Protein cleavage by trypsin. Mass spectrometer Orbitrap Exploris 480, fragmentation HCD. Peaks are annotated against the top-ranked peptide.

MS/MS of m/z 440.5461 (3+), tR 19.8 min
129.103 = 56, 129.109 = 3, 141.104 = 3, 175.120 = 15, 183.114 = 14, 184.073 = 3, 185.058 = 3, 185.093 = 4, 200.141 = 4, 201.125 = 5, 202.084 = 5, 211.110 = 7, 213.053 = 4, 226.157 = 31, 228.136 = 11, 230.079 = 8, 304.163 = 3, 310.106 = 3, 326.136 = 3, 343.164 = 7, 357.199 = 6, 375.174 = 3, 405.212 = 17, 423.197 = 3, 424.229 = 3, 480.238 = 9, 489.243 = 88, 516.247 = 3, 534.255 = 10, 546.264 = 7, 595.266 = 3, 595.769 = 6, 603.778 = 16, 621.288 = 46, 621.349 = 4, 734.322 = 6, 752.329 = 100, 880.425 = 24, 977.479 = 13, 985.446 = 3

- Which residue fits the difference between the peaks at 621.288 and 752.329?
  Taking the difference yields 131.041, in agreement with methionine (M), residue mass 131.040.

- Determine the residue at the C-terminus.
  Arginine [R].

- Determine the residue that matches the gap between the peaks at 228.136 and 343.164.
  Gap 115.028: aspartate (D), residue mass 115.027.

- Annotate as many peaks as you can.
  y1 +R 175.12, y2 +E 304.16, y3 +T 405.21, y4 +E 534.26, y5 +S 621.29, y6 +M 752.33, y7 +K 880.43, y8 +P 977.48, y8^2 489.24, y10^2 +ND 603.78, b2 +LN 228.14, b3 +D 343.16, y4-18 516.25, y6-18 734.32, y8-18^2 480.24, y10-17^2 595.27, b2-17 211.11, b3-17 326.14, a2 200.14, internal ND-28 202.08, internal PK 226.16, internal ND 230.08, internal PKM 357.20

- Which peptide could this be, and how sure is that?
  #1 LNDPKMSETER (prob. 0.99)